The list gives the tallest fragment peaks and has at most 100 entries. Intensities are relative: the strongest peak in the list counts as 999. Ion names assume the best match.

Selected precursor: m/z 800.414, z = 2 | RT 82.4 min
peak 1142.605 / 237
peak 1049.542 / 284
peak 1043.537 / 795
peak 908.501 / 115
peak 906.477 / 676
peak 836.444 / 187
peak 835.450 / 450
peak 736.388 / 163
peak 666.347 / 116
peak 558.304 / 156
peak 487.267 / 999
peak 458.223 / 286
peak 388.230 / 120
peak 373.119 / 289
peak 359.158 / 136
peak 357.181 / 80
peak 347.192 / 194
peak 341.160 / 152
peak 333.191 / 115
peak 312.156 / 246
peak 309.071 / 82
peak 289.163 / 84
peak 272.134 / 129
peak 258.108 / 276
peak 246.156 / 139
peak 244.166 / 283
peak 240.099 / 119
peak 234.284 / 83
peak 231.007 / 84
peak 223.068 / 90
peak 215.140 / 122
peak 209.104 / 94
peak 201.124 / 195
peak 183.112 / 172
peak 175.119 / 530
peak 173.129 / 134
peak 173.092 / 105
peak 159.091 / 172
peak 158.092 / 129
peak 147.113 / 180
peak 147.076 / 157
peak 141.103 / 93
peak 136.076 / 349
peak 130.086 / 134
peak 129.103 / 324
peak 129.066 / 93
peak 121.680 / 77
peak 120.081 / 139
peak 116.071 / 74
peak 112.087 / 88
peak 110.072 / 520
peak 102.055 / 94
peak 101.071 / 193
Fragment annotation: 175.119 = y1, 289.163 = y2, 388.230 = y3, 835.450 = y7, 906.477 = y8, 1043.537 = y9, 1142.605 = y10, 201.124 = b2, 458.223 = b4, 1049.542 = b10, 158.092 = y1-NH3, 272.134 = y2-NH3, 183.112 = b2-H2O, 312.156 = b3-H2O, 173.129 = a2, 129.066 = int(AG), 209.104 = int(HA), 240.099 = int(EQ-H2O), 258.108 = int(EQ), 359.158 = int(TEQ), 101.071 = Imm-Q, 102.055 = Imm-E, 110.072 = Imm-H, 112.087 = Imm-R-NH3, 136.076 = Imm-Y
Candidate sequences:
1. VTEQVHAGNLYVNR [confident]
Chemical formula: C69H110N22O22
Theoretical neutral mass: 1598.8165 Da
Explained intensity: 57%
Bond coverage: 9 of 13
Species: Bordetella bronchiseptica

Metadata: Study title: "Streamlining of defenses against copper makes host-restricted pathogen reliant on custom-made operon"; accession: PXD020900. The biological material was derived from Bordetella bronchiseptica. Sample details: material: cells; medium: Stainer-Scholte medium. Proteolysis was carried out with trypsin. Analysis was carried out on Q Exactive.